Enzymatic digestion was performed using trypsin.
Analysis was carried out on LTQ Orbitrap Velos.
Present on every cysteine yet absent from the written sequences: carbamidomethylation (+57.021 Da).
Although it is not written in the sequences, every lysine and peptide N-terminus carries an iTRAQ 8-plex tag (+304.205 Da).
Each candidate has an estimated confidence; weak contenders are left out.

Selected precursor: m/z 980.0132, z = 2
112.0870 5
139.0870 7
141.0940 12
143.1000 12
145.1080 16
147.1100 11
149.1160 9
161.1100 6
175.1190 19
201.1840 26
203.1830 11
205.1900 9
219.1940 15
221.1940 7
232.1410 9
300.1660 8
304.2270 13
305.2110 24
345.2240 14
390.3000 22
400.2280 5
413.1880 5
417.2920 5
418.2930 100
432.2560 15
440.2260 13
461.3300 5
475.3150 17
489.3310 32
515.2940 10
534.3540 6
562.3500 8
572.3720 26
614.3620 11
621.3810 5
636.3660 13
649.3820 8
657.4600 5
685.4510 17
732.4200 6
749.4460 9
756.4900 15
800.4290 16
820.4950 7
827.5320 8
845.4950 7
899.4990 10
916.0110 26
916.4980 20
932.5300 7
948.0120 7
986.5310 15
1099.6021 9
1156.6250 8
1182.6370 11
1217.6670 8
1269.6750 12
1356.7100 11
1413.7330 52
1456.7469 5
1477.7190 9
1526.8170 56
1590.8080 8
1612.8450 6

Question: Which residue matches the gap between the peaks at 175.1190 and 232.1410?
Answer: The gap equals 57.0220 and corresponds to glycine (G), which has a residue mass of 57.0215.

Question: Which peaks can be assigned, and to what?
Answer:
175.1190  y1
232.1410  y2
345.2240  y3
432.2560  y4
418.2930  b1
475.3150  b2
562.3500  b3
649.3820  b4
515.2940  y5-CH4SO
614.3620  y6-CH4SO
800.4290  y8-CH4SO
899.4990  y9-CH4SO
986.5310  y10-CH4SO
732.4200  b5-CH4SO
932.5300  b7-CH4SO
1217.6670  b10-CH4SO
390.3000  a1
534.3540  a3
948.0120  prec-CH4SO^2
112.0870  imm. R-NH3
305.2110  tag ion

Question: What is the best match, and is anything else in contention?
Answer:
* LGSSM[Oxidation]LSVGEVM[Oxidation]SIGR	0.99

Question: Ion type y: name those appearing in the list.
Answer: y1, y2, y3 and y4.